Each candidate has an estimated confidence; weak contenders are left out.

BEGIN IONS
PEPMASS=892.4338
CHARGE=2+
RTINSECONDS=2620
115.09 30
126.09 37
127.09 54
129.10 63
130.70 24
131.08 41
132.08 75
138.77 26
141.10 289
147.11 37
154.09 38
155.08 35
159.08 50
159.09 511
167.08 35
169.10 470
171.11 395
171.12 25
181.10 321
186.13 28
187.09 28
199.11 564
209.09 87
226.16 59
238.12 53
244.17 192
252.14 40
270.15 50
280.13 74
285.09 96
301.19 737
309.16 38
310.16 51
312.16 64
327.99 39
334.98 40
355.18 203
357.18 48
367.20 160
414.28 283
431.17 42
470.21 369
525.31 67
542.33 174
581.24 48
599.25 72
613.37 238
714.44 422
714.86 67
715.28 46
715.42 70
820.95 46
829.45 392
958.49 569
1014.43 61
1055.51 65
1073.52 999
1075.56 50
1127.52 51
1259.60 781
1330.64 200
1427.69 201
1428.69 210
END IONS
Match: SAPTPAWDEDTAQIGPK
Conf.: very strong, 99%
Calculated monoisotopic mass: 1782.8424 Da; Error: +5.9 ppm; Backbone bonds with an ion: 13 of 16; Protein match: Zinc finger protein 692 (ZNF692, Q9BU19); Species: Homo sapiens; Neutral mass: 1782.853 Da; Order not fixed by the main ion series: S1-A2, P3-T4, D10-T11
Ion assignments: 147.11 -> y1+, 244.17 -> y2+, 301.19 -> y3+, 414.28 -> y4+, 542.33 -> y5+, 613.37 -> y6+, 829.45 -> y8+, 958.49 -> y9+, 1073.52 -> y10+, 1259.60 -> y11+, 1330.64 -> y12+, 1427.69 -> y13+, 159.08 -> b2+, 357.18 -> b4+, 129.10 -> y1-H2O+, 226.16 -> y2-H2O+, 525.31 -> y5-NH3+, 1055.51 -> y10-H2O+, 238.12 -> b3-H2O+, 131.08 -> a2+, 127.09 -> GP-CO internal, 141.10 -> AP-CO internal, 155.08 -> GP internal, 169.10 -> AP internal, 171.11 -> IG internal, 181.10 -> PT-H2O internal, 199.11 -> PT internal, 252.14 -> APT-H2O internal, 270.15 -> APT internal, 355.18 -> PAW internal, 367.20 -> APTP internal, 470.21 -> PAWD internal, 599.25 -> PAWDE internal, 159.09 -> imm(W), 1428.69 -> y13+ iso1

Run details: The sample analysed here came from Homo sapiens. Fragmentation was done with HCD.